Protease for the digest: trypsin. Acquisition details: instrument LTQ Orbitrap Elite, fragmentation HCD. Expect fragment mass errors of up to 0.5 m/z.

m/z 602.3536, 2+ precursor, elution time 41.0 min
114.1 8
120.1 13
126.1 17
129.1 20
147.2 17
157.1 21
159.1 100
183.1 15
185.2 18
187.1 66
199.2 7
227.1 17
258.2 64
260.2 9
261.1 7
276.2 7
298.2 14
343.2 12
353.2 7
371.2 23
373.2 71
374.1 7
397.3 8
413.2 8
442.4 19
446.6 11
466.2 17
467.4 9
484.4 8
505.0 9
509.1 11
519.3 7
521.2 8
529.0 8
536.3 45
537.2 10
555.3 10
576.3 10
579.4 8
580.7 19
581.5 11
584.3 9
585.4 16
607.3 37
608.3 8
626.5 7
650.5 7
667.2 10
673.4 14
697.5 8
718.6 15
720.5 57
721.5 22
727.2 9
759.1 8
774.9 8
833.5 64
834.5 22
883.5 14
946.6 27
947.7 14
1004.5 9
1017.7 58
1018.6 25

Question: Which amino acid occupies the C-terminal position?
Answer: Lysine, written K.

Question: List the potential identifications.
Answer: SVAILLAYPEK (near certain, 99%)

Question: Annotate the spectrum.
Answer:
129.1  y1-H2O
147.2  y1
159.1  a2
187.1  b2
258.2  b3
276.2  y2
343.2  a4
353.2  b4-H2O
371.2  b4
373.2  y3
374.1  y3+i
484.4  b5
519.3  y4-NH3
536.3  y4
537.2  y4+i
579.4  b6-H2O
607.3  y5
608.3  y5+i
650.5  b7-H2O
720.5  y6
721.5  y6+i
833.5  y7
834.5  y7+i
946.6  y8
947.7  y8+i
1017.7  y9
1018.6  y9+i

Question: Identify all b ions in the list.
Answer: b2, b3, b4 and b5.

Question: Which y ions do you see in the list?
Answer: y1, y2, y3, y4, y5, y6, y7, y8 and y9.

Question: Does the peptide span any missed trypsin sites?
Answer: None.